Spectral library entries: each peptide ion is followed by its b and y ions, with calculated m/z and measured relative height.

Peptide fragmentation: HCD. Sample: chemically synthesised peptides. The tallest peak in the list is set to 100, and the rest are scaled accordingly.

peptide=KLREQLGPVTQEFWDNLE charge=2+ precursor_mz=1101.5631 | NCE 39
148.060 24 y(1)
242.186 4 b(2)
261.145 49 y(2)
375.187 6 y(3)
398.287 40 b(3)
511.311 38 b(9)^2+
527.330 36 b(4)
561.835 29 b(10)^2+
625.864 45 b(11)^2+
655.389 69 b(5)
676.294 8 y(5)
690.386 46 b(12)^2+
763.920 7 b(13)^2+
768.473 70 b(6)
825.494 100 b(7)
914.473 13 b(15)^2+
922.547 17 b(8)
971.495 5 b(16)^2+
1021.615 71 b(9)
1122.663 28 b(10)
1250.722 24 b(11)
1379.764 38 b(12)

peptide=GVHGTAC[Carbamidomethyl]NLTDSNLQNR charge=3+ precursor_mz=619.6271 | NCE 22
175.119 5 y(1)
265.656 2 y(4)^2+
289.162 19 y(2)
294.156 4 b(3)
322.677 2 y(5)^2+
342.150 5 b(7)^2+
366.193 4 y(6)^2+
399.172 35 b(8)^2+
417.220 38 y(3)
423.707 6 y(7)^2+
452.225 4 b(5)
455.714 77 b(9)^2+
474.231 24 y(8)^2+
506.237 65 b(10)^2+
523.262 7 b(6)
530.305 27 y(4)
530.773 6 y(9)^2+
563.751 19 b(11)^2+
587.794 3 y(10)^2+
607.267 12 b(12)^2+
644.347 22 y(5)
664.288 10 b(13)^2+
667.810 1 y(11)^2+
683.293 12 b(7)
703.328 2 y(12)^2+
720.830 18 b(14)^2+
731.379 37 y(6)
784.860 4 b(15)^2+
797.336 58 b(8)
841.881 1 b(16)^2+
846.406 84 y(7)
910.420 27 b(9)
947.454 100 y(8)
1011.468 6 b(10)
1060.538 4 y(9)
1126.495 3 b(11)
1174.581 1 y(10)
1213.527 1 b(12)
1327.570 1 b(13)

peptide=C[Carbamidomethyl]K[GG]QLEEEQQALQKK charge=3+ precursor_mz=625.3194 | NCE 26
147.113 20 y(1)
275.208 20 y(2)
358.227 7 y(6)^2+
387.184 5 b(5)^2+
403.176 25 b(2)
403.266 14 y(3)
422.256 17 y(7)^2+
451.705 14 b(6)^2+
486.777 25 y(8)^2+
516.227 13 b(7)^2+
516.350 25 y(4)
531.234 17 b(3)
551.299 30 y(9)^2+
580.256 19 b(8)^2+
587.388 46 y(5)
615.820 41 y(10)^2+
644.318 33 b(4)
679.804 22 b(10)^2+
715.446 48 y(6)
736.391 100 y(12)^2+
773.361 30 b(5)
843.505 23 y(7)
857.460 12 y(13)^2+
902.404 30 b(6)
972.547 13 y(8)
1031.446 25 b(7)
1101.590 9 y(9)
1159.505 9 b(8)

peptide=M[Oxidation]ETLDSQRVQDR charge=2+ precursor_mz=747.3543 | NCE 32
175.119 49 y(1)
277.085 9 b(2)
290.146 4 y(2)
378.133 5 b(3)
401.220 2 y(6)^2+
418.204 6 y(3)
444.736 100 y(7)^2+
502.249 5 y(8)^2+
517.273 7 y(4)
558.791 3 y(9)^2+
606.244 3 b(5)
609.315 30 y(10)^2+
673.837 6 y(11)^2+
888.465 4 y(7)
977.436 2 b(8)
1204.563 1 b(10)
1319.590 13 b(11)

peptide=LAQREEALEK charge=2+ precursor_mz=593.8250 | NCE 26
147.113 71 y(1)
185.128 10 b(2)
276.155 51 y(2)
389.239 15 y(3)
399.709 12 b(7)^2+
456.251 6 b(8)^2+
460.277 24 y(4)
469.288 2 b(4)
501.764 12 y(8)^2+
520.772 13 b(9)^2+
537.283 13 y(9)^2+
589.319 11 y(5)
598.331 12 b(5)
718.362 6 y(6)
727.373 33 b(6)
798.410 39 b(7)
874.463 2 y(7)
911.495 85 b(8)
1002.521 6 y(8)
1040.537 100 b(9)

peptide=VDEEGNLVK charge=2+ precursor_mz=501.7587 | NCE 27
147.113 23 y(1)
215.103 53 b(2)
246.181 7 y(2)
344.145 10 b(3)
359.265 4 y(3)
394.711 2 y(7)^2+
452.225 4 y(8)^2+
473.188 3 b(4)
473.308 2 y(4)
530.330 34 y(5)
659.372 36 y(6)
757.336 4 b(7)
788.415 88 y(7)
903.442 100 y(8)

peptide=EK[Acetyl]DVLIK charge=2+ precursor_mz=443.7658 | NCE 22
147.113 75 y(1)
260.197 64 y(2)
300.155 7 b(2)
373.281 100 y(3)
379.245 9 y(6)^2+
472.349 22 y(4)
514.251 3 b(4)
587.376 99 y(5)
627.335 13 b(5)
740.419 2 b(6)
757.482 4 y(6)

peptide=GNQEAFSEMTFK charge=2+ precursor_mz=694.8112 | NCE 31
147.113 15 y(1)
172.072 25 b(2)
294.181 29 y(2)
300.130 19 b(3)
395.229 24 y(3)
429.173 11 b(4)
526.269 26 y(4)
655.312 27 y(5)
742.344 71 y(6)
889.412 96 y(7)
960.450 100 y(8)
1089.492 46 y(9)
1217.551 8 y(10)

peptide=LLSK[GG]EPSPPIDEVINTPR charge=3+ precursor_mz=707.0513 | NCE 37
175.119 31 y(1)
227.175 34 b(2)
244.135 4 y(4)^2+
272.172 25 y(2)
373.219 12 y(3)
487.262 48 y(4)
577.314 8 y(10)^2+
600.346 69 y(5)
625.841 69 y(11)^2+
669.357 7 y(12)^2+
685.388 14 b(5)
699.415 40 y(6)
782.404 5 y(14)^2+
828.457 54 y(7)
869.473 10 b(7)
943.484 100 y(8)
1056.568 32 y(9)
1153.621 72 y(10)
1250.674 24 y(11)
1434.759 29 y(13)

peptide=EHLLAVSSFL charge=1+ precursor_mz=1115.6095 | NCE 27
267.109 21 b(2)
380.193 66 b(3)
493.277 40 b(4)
564.314 97 b(5)
663.382 100 b(6)
750.414 29 b(7)
837.446 16 b(8)
984.515 21 b(9)

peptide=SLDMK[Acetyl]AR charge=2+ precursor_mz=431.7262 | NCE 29
175.119 5 y(1)
201.123 15 b(2)
246.156 5 y(2)
274.155 1 y(4)^2+
316.150 6 b(3)
416.262 11 y(3)
547.302 27 y(4)
662.329 100 y(5)
775.413 2 y(6)

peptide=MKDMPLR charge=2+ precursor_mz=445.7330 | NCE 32
175.119 13 y(1)
260.143 6 b(2)
375.170 9 b(3)
380.213 21 y(6)^2+
385.256 23 y(3)
506.210 1 b(4)
516.296 56 y(4)
631.323 100 y(5)
759.418 20 y(6)

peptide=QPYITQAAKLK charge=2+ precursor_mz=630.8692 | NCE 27
147.113 20 y(1)
226.119 4 b(2)
260.197 23 y(2)
380.240 4 y(7)^2+
388.292 11 y(3)
389.182 4 b(3)
436.782 11 y(8)^2+
459.329 11 y(4)
502.266 3 b(4)
518.313 24 y(9)^2+
530.366 18 y(5)
557.816 8 b(10)^2+
566.840 13 y(10)^2+
658.425 24 y(6)
759.472 100 y(7)
872.556 14 y(8)
1001.541 2 b(9)
1035.620 29 y(9)
1114.625 3 b(10)

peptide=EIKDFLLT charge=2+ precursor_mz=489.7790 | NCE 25
120.066 100 y(1)
233.150 31 y(2)
243.134 3 b(2)
371.229 2 b(3)
373.708 6 b(6)^2+
430.250 4 b(7)^2+
486.256 4 b(4)
633.324 9 b(5)
736.424 13 y(6)
746.408 73 b(6)
859.492 60 b(7)